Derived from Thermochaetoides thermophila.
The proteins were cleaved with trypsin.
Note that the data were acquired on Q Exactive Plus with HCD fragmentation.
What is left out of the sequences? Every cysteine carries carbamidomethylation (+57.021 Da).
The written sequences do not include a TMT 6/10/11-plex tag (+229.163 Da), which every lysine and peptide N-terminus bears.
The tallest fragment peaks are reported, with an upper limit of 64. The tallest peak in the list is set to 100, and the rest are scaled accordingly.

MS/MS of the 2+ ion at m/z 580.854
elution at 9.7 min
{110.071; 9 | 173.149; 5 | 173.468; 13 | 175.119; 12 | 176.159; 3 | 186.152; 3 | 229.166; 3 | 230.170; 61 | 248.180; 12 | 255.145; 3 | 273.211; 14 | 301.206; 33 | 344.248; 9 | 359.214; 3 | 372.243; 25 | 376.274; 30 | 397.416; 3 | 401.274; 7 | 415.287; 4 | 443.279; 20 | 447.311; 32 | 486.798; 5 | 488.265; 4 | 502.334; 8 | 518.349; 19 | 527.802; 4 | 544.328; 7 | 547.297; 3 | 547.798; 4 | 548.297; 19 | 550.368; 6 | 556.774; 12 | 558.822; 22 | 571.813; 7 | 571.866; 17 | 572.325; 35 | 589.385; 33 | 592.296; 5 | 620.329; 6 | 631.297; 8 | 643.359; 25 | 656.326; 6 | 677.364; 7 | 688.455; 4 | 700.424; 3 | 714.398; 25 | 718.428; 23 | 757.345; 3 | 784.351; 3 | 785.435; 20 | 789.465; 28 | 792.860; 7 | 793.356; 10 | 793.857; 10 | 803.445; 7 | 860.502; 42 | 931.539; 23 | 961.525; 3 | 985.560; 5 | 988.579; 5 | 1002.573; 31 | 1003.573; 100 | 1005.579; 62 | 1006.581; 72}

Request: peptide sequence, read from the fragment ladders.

Precursor m/z 580.854 at 2+ works out to 1159.693 Da neutral mass.

y ladder, read from the C-terminal end, beginning with water plus a proton (19.018):
y1 376.274: +357.256 = K(+229.16)
y2 447.311: +71.037 = A
y3 518.349: +71.038 = A
y4 589.385: +71.036 = A
y5 718.428: +129.043 = E
y6 789.465: +71.037 = A
y7 860.502: +71.037 = A
Delta mass, final y ion to intact peptide (MH+): 300.20 = A with the terminal +229.16

b series from the N-terminal end, starting value H+ (1.007):
b1 301.206: +300.199 = A with the terminal +229.16
b2 372.243: +71.037 = A
b3 443.279: +71.036 = A
b4 572.325: +129.046 = E
b5 643.359: +71.034 = A
b6 714.398: +71.039 = A
b7 785.435: +71.037 = A
From the last b ion up to MH+ less water: 357.26 = K(+229.16)

So the match is AAAEAAAK, and its mass works out to 1159.697 Da.

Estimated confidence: firm
Explained peaks: 376.27: y1, 447.31: y2, 518.35: y3, 589.39: y4, 718.43: y5, 789.47: y6, 860.50: y7, 301.21: b1, 372.24: b2, 443.28: b3, 572.33: b4, 643.36: b5, 714.40: b6, 785.44: b7, 700.42: y5-H2O, 273.21: a1, 344.25: a2, 415.29: a3, 544.33: a4, 230.17: cleaved tag